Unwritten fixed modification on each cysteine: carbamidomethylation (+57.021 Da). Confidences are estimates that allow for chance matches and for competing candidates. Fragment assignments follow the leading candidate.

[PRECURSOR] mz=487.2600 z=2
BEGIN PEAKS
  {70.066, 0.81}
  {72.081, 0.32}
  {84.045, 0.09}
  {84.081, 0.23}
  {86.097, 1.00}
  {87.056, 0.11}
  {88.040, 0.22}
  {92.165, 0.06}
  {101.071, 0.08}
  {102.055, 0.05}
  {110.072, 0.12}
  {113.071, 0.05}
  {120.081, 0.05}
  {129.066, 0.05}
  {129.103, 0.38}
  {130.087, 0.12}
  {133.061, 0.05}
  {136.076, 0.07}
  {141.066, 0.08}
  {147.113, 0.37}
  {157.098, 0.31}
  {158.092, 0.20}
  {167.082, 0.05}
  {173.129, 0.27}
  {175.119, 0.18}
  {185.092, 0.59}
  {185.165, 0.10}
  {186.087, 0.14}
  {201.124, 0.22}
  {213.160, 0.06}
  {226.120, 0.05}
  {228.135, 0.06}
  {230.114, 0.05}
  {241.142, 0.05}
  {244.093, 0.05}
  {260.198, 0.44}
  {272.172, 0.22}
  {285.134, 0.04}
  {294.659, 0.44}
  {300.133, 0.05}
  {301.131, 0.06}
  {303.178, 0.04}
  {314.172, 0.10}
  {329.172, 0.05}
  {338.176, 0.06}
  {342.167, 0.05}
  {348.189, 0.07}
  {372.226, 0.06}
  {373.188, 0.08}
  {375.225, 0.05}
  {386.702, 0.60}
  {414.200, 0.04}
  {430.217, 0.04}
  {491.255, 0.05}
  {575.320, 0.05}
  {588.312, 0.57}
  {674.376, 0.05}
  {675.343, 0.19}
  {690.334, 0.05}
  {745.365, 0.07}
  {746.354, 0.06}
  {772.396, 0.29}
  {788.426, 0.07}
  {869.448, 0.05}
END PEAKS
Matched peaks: 175.119 -> y1 +R; 303.178 -> y2 +Q; 491.255 -> y4 +TS; 588.312 -> y5 +P; 294.659 -> y5++; 675.343 -> y6 +S; 338.176 -> y6++; 772.396 -> y7 +P; 386.702 -> y7++; 430.217 -> y8++ +S; 201.124 -> b2 +LS; 158.092 -> y1-NH3; 373.188 -> y3-NH3; 329.172 -> y6-H2O++; 173.129 -> a2; 157.098 -> int SP-CO; 167.082 -> int SP-H2O; 185.092 -> int SP; 414.200 -> int PTSQ; 70.066 -> immonium P; 84.045 -> immonium Q-NH3; 86.097 -> immonium L/I; 101.071 -> immonium Q
Best match: LSPSPTSQR via the M+1 peak - 90%
Modifications: none | Formula: C40H69N13O15 | Share of listed intensity explained: 59% | Backbone bonds with an ion: 7 of 8 | Neutral mass: 972.505 Da (M+1 peak) | Stretches of unproven order: T6-S7
Likely also present: NANVNLSNK (2+, m/z 487.26): 147.113 -> y1; 186.087 -> b2; 300.133 -> b3; 348.189 -> y3; 575.320 -> y5; 788.426 -> y7

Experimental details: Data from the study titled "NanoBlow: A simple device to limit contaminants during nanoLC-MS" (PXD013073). The sample originates from Mus musculus. Sample details: material: brain tryptic digest; dose: 100 ng peptide injected. The proteins were cleaved with trypsin. The measurements used Q Exactive as the mass spectrometer and HCD for fragmentation.